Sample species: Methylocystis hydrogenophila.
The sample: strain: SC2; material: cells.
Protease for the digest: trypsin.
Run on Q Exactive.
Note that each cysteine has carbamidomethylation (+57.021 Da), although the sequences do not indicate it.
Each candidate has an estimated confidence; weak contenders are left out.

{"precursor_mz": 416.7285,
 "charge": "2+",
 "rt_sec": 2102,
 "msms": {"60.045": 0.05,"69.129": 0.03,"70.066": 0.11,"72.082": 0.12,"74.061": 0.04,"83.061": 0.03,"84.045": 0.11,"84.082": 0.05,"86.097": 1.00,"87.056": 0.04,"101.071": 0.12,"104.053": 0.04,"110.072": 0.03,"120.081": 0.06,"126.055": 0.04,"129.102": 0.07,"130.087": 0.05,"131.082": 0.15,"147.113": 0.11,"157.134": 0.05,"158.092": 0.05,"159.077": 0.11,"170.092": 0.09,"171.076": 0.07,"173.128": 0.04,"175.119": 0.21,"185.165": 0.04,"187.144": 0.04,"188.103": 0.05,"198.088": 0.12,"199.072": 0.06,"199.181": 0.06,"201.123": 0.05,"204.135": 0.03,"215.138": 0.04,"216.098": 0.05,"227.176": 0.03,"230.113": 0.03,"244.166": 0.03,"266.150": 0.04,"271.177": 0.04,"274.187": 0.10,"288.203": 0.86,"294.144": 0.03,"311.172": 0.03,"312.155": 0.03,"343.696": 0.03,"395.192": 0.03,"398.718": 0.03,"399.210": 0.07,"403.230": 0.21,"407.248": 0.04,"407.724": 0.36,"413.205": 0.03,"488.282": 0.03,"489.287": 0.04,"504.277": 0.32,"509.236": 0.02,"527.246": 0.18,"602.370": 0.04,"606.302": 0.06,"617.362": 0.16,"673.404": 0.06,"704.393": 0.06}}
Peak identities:
175.119: y1
288.203: y2
403.230: y3
504.277: y4
617.362: y5
704.393: y6
216.098: b2
158.092: y1-NH3
271.177: y2-NH3
343.696: y6-H2O 2+
198.088: b2-H2O
199.072: b2-NH3
311.172: b3-H2O
312.155: b3-NH3
413.205: b4-NH3
527.246: b5-H2O
101.071: a1
188.103: a2
407.724: parent-H2O 2+
173.128: SL-CO internal
187.144: LT-CO internal
201.123: SL internal
215.138: LT internal
60.045: immonium S
74.061: immonium T
84.045: immonium Q-NH3
86.097: immonium L/I
Peptide call: QSLTDLR
Confidence: confident
Calculated mass: 831.4450 Da; Mass error: -3.1 ppm; Backbone bonds with an ion: 6 of 6; Observed mass: 831.442 Da; Residues the ladder does not order: none